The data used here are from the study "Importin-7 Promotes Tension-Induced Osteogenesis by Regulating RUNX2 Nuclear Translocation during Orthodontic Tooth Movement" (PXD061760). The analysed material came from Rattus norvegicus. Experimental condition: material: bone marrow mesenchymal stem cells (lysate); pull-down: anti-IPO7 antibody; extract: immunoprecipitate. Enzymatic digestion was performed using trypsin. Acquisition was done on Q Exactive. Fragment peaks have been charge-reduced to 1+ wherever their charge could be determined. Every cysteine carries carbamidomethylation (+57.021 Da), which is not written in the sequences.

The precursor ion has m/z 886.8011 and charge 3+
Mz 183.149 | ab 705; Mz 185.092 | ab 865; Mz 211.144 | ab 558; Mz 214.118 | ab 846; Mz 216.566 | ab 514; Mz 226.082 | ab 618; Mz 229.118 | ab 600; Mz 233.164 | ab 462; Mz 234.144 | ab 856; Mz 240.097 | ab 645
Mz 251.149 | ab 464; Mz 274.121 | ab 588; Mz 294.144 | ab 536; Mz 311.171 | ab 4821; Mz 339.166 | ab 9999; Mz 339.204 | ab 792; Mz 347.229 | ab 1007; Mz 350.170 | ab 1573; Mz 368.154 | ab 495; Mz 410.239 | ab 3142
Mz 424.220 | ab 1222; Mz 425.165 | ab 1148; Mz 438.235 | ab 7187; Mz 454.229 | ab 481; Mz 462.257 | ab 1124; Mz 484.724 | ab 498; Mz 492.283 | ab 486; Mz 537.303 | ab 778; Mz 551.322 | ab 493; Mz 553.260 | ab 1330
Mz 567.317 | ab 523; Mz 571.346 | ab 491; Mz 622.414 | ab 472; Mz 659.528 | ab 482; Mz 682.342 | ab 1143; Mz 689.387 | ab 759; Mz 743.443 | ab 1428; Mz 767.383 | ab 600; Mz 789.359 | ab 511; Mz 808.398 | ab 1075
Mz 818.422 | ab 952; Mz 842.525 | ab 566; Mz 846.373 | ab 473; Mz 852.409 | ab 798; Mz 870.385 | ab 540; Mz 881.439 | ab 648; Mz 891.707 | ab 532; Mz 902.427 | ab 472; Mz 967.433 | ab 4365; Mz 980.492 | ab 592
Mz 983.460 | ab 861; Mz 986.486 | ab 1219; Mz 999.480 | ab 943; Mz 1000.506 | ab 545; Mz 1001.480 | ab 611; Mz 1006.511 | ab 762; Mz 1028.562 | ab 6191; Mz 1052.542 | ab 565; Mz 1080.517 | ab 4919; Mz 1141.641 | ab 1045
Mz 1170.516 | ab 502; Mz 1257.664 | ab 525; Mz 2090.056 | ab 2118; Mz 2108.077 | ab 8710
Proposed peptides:
1) (pyro)-QNIVLPPDDKGELDLPLENLDLSK (prob. 90%)
Modified residues: cyclisation to pyroglutamate on the N-terminus
Molecular formula: C118H192N28O41
Precursor mass error: +0.6 ppm
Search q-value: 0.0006
Protein match: ubiquitinyl hydrolase 1 (Otud4, A0ABK0LA32)
Position in protein: 872-895
Protein's organism: Rattus norvegicus
Ion assignments:
Mz 183.149 | ab 705 | label int. LP-CO; Mz 185.092 | ab 865 | label none; Mz 211.144 | ab 558 | label int. LP; Mz 214.118 | ab 846 | label none; Mz 216.566 | ab 514 | label none; Mz 226.082 | ab 618 | label b2; Mz 229.118 | ab 600 | label int. LD; Mz 233.164 | ab 462 | label none; Mz 234.144 | ab 856 | label y2; Mz 240.097 | ab 645 | label none
Mz 251.149 | ab 464 | label none; Mz 274.121 | ab 588 | label none; Mz 294.144 | ab 536 | label none; Mz 311.171 | ab 4821 | label a3; Mz 339.166 | ab 9999 | label b3; Mz 339.204 | ab 792 | label none; Mz 347.229 | ab 1007 | label y3; Mz 350.170 | ab 1573 | label none; Mz 368.154 | ab 495 | label none; Mz 410.239 | ab 3142 | label a4
Mz 424.220 | ab 1222 | label none; Mz 425.165 | ab 1148 | label int. PPDD; Mz 438.235 | ab 7187 | label b4; Mz 454.229 | ab 481 | label int. PLEN; Mz 462.257 | ab 1124 | label y4; Mz 484.724 | ab 498 | label none; Mz 492.283 | ab 486 | label none; Mz 537.303 | ab 778 | label none; Mz 551.322 | ab 493 | label b5; Mz 553.260 | ab 1330 | label int. PPDDK
Mz 567.317 | ab 523 | label int. PLENL; Mz 571.346 | ab 491 | label none; Mz 622.414 | ab 472 | label none; Mz 659.528 | ab 482 | label none; Mz 682.342 | ab 1143 | label int. PLENLD; Mz 689.387 | ab 759 | label y6; Mz 743.443 | ab 1428 | label none; Mz 767.383 | ab 600 | label none; Mz 789.359 | ab 511 | label none; Mz 808.398 | ab 1075 | label none
Mz 818.422 | ab 952 | label y7; Mz 842.525 | ab 566 | label none; Mz 846.373 | ab 473 | label none; Mz 852.409 | ab 798 | label none; Mz 870.385 | ab 540 | label none; Mz 881.439 | ab 648 | label none; Mz 891.707 | ab 532 | label none; Mz 902.427 | ab 472 | label none; Mz 967.433 | ab 4365 | label none; Mz 980.492 | ab 592 | label none
Mz 983.460 | ab 861 | label none; Mz 986.486 | ab 1219 | label none; Mz 999.480 | ab 943 | label none; Mz 1000.506 | ab 545 | label none; Mz 1001.480 | ab 611 | label none; Mz 1006.511 | ab 762 | label none; Mz 1028.562 | ab 6191 | label y9; Mz 1052.542 | ab 565 | label none; Mz 1080.517 | ab 4919 | label none; Mz 1141.641 | ab 1045 | label y10
Mz 1170.516 | ab 502 | label none; Mz 1257.664 | ab 525 | label none; Mz 2090.056 | ab 2118 | label y19-H2O; Mz 2108.077 | ab 8710 | label y19